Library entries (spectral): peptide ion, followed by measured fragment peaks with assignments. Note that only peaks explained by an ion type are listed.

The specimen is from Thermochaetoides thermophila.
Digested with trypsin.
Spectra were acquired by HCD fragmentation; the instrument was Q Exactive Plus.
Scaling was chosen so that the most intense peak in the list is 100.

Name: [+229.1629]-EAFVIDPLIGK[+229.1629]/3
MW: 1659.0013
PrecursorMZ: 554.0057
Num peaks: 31
120.081 1 immonium F
183.149 16 int PL-CO
185.092 3 int DP-CO
211.144 12 int PL
213.087 2 int DP
229.118 9 int ID
230.170 5 tag ion
273.694 2 y3++
324.227 1 int PLI
326.170 5 int IDP
328.186 3 int VID
359.212 4 b1
376.275 10 y1
378.762 7 y5++
402.254 1 a2
430.249 9 b2
433.296 100 y2
546.380 76 y3
549.322 4 a3
577.317 41 b3
648.391 5 a4
659.465 14 y4
676.386 65 b4
756.517 17 y5
761.475 1 a5
789.470 16 b5
871.545 3 y6
904.497 74 b6
1001.550 2 b7
1086.639 1 a8
1114.634 5 b8
Chance of being right: 99%

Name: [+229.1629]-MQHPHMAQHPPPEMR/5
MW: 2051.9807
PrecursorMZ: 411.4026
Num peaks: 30
104.053 5 immonium M
110.071 100 immonium H
158.092 7 y1-NH3
175.119 16 y1
207.124 13 int HP-CO
227.102 4 int PE
230.170 19 tag ion
235.118 13 int HP
289.132 5 y2-NH3
306.159 28 y2
313.667 4 b3++
315.156 10 y5++
361.210 9 b1
363.683 4 y6++
417.190 10 y3-H2O
430.722 23 b5++
435.200 9 y3
437.194 3 int PHMA
461.274 3 a2
489.268 23 b2
496.242 16 b6++
515.227 3 y4-NH3
531.761 21 b7++
532.255 38 y4
565.253 5 int PHMAQ
595.790 29 b8++
598.334 14 a3
626.327 37 b3
629.306 22 y5
726.358 14 y6
Chance of being right: 99%

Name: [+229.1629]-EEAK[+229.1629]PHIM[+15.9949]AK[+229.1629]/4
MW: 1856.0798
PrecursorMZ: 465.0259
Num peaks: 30
110.071 12 immonium H
207.124 11 int PH-CO
230.170 17 tag ion
235.118 5 int PH
265.678 5 y3-CH4SO++
297.677 4 y3++
322.220 5 y4-CH4SO++
354.219 4 y4++
359.212 3 b1
376.275 17 y1
384.225 17 b6+++
421.919 3 b7+++
447.312 38 y2
449.027 24 precursor-CH4SO++++
449.278 18 precursor-CH4SO++++ 13C
458.778 100 b4++
460.524 3 precursor-H2O++++
460.774 3 precursor-NH3++++
470.931 4 b8+++
488.254 9 b2
507.305 19 b5++
530.349 60 y3-CH4SO
558.345 3 int EAK[+229.1629]
559.292 4 b3
567.325 5 b6-NH3++
575.833 83 b6++
594.347 21 y3
632.378 3 b7++
643.433 13 y4-CH4SO
707.431 4 y4
Chance of being right: 99%